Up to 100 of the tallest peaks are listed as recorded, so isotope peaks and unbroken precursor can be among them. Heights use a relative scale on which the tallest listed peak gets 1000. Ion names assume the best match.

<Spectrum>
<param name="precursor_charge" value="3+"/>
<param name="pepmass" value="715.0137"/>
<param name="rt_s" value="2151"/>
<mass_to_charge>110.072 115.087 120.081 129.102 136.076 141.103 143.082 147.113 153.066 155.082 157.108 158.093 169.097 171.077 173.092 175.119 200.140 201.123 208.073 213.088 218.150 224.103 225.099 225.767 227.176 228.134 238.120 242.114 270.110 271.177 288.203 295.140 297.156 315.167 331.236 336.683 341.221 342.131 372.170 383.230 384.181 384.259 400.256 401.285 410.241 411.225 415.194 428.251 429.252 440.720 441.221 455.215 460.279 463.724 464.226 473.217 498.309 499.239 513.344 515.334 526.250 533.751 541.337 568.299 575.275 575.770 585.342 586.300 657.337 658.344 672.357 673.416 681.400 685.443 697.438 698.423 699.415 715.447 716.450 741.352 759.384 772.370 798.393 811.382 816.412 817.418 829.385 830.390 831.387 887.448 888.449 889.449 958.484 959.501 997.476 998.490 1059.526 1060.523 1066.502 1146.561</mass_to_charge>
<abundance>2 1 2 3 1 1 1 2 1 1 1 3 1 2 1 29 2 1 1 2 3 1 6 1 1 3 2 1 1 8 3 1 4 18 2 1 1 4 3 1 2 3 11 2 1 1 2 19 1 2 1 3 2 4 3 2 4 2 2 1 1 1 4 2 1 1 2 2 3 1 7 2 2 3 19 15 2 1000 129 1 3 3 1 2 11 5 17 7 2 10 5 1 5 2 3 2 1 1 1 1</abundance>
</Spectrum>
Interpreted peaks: 147.113 y(1); 218.150 y(2); 331.236 y(3); 460.279 y(4); 672.357 y(6); 336.683 y(6)(2+); 759.384 y(7); 816.412 y(8); 887.448 y(9); 958.484 y(10); 1059.526 y(11); 1146.561 y(12); 225.099 b(2); 372.170 b(3); 473.217 b(4); 586.300 b(5); 657.337 b(6); 772.370 b(7); 829.385 b(8); 415.194 b(8)(2+); 463.724 b(9)(2+); 997.476 b(10); 499.239 b(10)(2+); 129.102 y(1)-H2O; 200.140 y(2)-H2O; 201.123 y(2)-NH3; 798.393 y(8)-H2O; 811.382 b(8)-H2O; 1066.502 b(11)-H2O; 533.751 b(11)-H2O(2+); 224.103 internal GSP-H2O; 242.114 internal GSP; 270.110 internal DGP; 342.131 internal PDE; 455.215 internal PDEI; 526.250 internal PDEIA; 110.072 Imm-H; 120.081 Imm-F; 464.226 b(9)(2+) isotope; 658.344 b(6) isotope; 817.418 y(8) isotope; 830.390 b(8) isotope; 831.387 b(8) 2nd isotope; 888.449 y(9) isotope; 889.449 y(9) 2nd isotope; 1060.523 y(11) isotope
Candidate sequences:
* SHFTLADGPASTAAGSPDEIAK (very high)
Modifications: none; Formula: C92H143N25O34; Share of listed intensity explained: 10%; Bonds covered: 19 of 21; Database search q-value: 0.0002; Neutral mass: 2142.019 Da; Residues the ladder does not order: S1-H2, P17-D18

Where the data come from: The analysed material came from Triticum aestivum. GFP-tagged wheat proteins TaRACK1B, TaSGT1 and TaHSP90 were transiently expressed in wheat protoplasts and immunoprecipitated to identify their co-purifying interacting proteins by LC-MS/MS. Each run holds the pull-down of one bait protein. The sample: material: protoplasts; genotype: transient expression of TaSGT1-GFP; treatment: bait TaSGT1-GFP; time: 16 h after transfection; extract: immunoprecipitation eluate. The enzyme used for digestion was trypsin. The data were collected using HCD fragmentation.